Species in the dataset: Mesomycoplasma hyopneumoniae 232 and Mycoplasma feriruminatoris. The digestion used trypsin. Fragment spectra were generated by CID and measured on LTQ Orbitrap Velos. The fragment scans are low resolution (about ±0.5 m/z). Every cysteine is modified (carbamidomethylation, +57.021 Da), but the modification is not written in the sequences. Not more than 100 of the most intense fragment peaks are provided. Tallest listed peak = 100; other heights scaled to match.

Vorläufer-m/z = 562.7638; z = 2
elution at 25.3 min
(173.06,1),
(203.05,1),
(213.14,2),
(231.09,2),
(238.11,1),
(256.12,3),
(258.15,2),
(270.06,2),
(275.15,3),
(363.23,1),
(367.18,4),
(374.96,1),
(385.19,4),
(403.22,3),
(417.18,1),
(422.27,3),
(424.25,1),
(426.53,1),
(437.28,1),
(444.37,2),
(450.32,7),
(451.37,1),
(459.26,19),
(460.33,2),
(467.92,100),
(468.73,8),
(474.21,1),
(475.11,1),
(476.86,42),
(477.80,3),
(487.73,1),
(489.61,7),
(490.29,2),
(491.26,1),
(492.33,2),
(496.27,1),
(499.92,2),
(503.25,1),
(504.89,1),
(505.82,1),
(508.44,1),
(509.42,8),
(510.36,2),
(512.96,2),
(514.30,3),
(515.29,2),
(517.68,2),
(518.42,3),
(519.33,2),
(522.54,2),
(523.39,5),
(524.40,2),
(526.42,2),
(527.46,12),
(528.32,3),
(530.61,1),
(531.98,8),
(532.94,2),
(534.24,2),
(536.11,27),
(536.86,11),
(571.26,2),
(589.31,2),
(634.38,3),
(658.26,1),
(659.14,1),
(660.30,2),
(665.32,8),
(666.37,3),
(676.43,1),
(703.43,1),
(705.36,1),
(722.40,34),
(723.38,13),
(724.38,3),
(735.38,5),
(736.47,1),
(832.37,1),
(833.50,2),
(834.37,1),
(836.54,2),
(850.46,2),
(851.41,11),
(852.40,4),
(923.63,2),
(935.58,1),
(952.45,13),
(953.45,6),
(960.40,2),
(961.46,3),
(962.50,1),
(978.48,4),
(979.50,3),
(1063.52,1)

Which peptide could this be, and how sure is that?
ATTEGENFQK
Confidence: very strong, 99%
Close rivals: -

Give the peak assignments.
275.15  y2 +QK
422.27  y3 +F
536.11  y4 +N
665.32  y5 +E
722.40  y6 +G
851.41  y7 +E
952.45  y8 +T
476.86  y8^2
527.46  y9^2 +T
403.22  b4
978.48  b9
467.92  y8-18^2
256.12  b3-18
385.19  b4-18
961.46  b9-17
666.37  y5 M+1
723.38  y6 M+1
852.40  y7 M+1
953.45  y8 M+1
962.50  b9-17 M+1
979.50  b9 M+1